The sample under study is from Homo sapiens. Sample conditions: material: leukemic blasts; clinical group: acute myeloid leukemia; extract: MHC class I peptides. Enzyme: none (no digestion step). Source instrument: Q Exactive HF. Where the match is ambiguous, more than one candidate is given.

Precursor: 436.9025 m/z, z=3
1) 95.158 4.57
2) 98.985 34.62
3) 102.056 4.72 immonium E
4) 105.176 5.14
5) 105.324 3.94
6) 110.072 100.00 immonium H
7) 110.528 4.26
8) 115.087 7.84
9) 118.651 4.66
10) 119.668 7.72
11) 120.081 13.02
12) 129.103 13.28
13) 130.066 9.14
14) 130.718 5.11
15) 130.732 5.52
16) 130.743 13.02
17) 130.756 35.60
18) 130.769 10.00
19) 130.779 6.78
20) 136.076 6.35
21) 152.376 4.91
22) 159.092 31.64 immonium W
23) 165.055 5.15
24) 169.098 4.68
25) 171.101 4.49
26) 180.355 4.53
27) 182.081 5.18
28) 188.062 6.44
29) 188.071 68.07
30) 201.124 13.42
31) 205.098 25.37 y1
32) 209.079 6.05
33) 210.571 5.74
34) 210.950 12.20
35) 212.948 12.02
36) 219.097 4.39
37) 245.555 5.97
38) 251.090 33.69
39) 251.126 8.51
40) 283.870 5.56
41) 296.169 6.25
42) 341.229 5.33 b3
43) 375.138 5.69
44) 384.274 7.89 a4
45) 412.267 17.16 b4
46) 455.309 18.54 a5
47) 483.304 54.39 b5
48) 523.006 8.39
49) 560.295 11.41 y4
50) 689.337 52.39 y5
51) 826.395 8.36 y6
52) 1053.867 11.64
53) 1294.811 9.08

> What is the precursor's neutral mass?
Neutral mass = 3 × (m/z − 1.00728) = 1307.686 Da.

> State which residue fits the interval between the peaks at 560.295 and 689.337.
Gap: 129.042 | Match: glutamate (E) | Residue mass: 129.043

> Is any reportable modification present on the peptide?
The answer is no.

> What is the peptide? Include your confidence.
1) RAIAAHERQAW (confidence 99%)